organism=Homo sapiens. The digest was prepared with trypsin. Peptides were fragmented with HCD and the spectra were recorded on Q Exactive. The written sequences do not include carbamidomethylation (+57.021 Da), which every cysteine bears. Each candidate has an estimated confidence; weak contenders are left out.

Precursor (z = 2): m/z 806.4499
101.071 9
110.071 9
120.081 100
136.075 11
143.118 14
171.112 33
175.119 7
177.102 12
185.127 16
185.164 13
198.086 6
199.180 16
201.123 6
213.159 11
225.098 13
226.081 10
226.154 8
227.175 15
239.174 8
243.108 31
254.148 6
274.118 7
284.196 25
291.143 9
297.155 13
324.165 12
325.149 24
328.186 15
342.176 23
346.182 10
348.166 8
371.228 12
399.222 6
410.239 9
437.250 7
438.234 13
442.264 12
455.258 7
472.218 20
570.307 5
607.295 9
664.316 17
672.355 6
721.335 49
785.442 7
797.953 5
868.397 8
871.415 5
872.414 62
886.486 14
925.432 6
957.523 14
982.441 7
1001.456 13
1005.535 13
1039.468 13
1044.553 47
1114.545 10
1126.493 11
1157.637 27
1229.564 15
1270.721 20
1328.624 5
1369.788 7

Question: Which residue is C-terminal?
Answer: R = arginine.

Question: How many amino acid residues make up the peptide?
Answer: Number of residues: 15.

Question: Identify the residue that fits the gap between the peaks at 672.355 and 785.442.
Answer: The observed gap, 113.087, agrees with the residue mass of leucine or isoleucine (L/I), 113.084.

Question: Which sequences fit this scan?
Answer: QNVLLSATLTEGVTR[Label:13C(6)15N(4)] (near certain)

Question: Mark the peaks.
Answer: 101.071: a1, 185.127: y1, 225.098: b2-H2O, 226.081: b2-NH3, 243.108: b2, 324.165: b3-H2O, 325.149: b3-NH3, 342.176: b3, 437.250: b4-H2O, 438.234: b4-NH3, 442.264: y4, 455.258: b4, 672.355: y6, 785.442: y7, 886.486: y8, 957.523: y9, 1044.553: y10, 1157.637: y11, 1270.721: y12, 1369.788: y13

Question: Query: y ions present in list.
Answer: y1, y4, y6, y7, y8, y9, y10, y11, y12 and y13.

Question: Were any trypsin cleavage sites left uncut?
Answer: None were missed.

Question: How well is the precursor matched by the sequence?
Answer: The calculated m/z equals 806.4506; accordingly, the error equals -0.9 ppm.